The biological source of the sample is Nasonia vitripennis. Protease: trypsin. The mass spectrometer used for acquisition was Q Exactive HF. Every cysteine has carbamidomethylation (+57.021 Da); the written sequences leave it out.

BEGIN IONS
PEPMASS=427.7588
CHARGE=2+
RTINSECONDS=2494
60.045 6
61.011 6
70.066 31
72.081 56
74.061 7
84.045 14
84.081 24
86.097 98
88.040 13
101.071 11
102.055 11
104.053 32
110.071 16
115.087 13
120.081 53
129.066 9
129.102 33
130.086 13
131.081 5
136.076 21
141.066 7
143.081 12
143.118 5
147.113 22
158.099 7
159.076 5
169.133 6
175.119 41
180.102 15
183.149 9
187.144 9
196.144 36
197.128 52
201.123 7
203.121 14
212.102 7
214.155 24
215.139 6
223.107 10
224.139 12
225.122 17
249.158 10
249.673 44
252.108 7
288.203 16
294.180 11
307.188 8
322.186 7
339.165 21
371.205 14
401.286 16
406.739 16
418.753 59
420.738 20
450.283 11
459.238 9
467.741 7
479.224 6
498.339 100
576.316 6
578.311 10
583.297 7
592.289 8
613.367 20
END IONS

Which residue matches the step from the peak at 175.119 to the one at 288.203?
The separation is 113.084, consistent with leucine or isoleucine (L/I) at residue mass 113.084.

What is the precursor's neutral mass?
The value is 853.503 Da, the product of (m/z − 1.00728) and 2.

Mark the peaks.
y1 +R 175.119
y2 +I 288.203
y3 +I 401.286
y4 +P 498.339
y4^2 249.673
y5 +D 613.367
y5^2 307.188
b2-H2O 224.139
b2-NH3 225.122
b3-H2O 339.165
a1 101.071
a2 214.155
precursor-H2O^2 418.753
imm. P 70.066
imm. Q-NH3 84.045
imm. L/I 86.097
imm. D 88.040

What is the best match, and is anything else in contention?
QIDPIIR
Assignment confidence: 98%

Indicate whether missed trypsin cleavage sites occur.
Zero missed sites.

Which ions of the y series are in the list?
y1, y2, y3, y4 and y5.

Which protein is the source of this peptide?
G domain-containing protein (100119416, A0A7M7G4G5), residues 372 to 378; the same sequence is also encoded elsewhere (other genes: 1).